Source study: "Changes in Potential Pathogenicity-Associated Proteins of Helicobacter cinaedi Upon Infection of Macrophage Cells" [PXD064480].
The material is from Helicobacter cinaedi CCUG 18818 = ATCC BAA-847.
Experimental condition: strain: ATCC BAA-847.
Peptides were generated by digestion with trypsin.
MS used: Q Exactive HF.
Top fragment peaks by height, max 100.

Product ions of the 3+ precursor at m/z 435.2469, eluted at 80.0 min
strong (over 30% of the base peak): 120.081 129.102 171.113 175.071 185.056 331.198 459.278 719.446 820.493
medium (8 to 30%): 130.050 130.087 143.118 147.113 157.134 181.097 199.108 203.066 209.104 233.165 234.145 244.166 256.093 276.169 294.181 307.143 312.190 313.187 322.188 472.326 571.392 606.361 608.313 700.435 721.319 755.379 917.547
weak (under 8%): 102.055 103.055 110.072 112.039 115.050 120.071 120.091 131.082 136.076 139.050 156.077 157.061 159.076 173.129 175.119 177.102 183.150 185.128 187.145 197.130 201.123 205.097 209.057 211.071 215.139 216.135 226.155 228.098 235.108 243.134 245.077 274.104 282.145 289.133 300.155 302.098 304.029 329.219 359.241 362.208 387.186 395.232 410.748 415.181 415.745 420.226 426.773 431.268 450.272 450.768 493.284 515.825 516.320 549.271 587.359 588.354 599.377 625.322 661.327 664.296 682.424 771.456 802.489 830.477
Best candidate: DSALPTLFKPSK, confident, 99%
Modified residues: none
Elemental formula: C60H98N14O18
Precursor error: +0.4 ppm
Matched intensity: 64%
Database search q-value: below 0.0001
Observed mass: 1302.719 Da
Order taken from the database: D1-S2, F8-K9
Peak identities:
ion	m/z
immonium F	120.081
y1-H2O+	129.102
y1-NH3+	130.087
internal-SA-CO	131.082
y1+	147.113
internal-AL-CO	157.134
internal-SA	159.076
internal-PT-CO	171.113
a2+	175.071
internal-PT-H2O	181.097
b2-H2O+	185.056
internal-AL	185.128
internal-TL-CO	187.145
internal-TL-H2O	197.130
internal-PT	199.108
b2+	203.066
internal-TL	215.139
y2-H2O+	216.135
internal-KP	226.155
y2+	234.145
b3-H2O+	256.093
b3+	274.104
internal-FK	276.169
internal-LPT-H2O	294.181
internal-LPT	312.190
y3-H2O+	313.187
y3+	331.198
internal-TLF	362.208
b4+	387.186
y7++	410.748
y8-H2O++	450.272
y8-NH3++	450.768
y8++	459.278
internal-PTLFK	587.359
y5-H2O+	588.354
y5+	606.361
y6+	719.446
y7-H2O+	802.489
y7+	820.493
y8+	917.547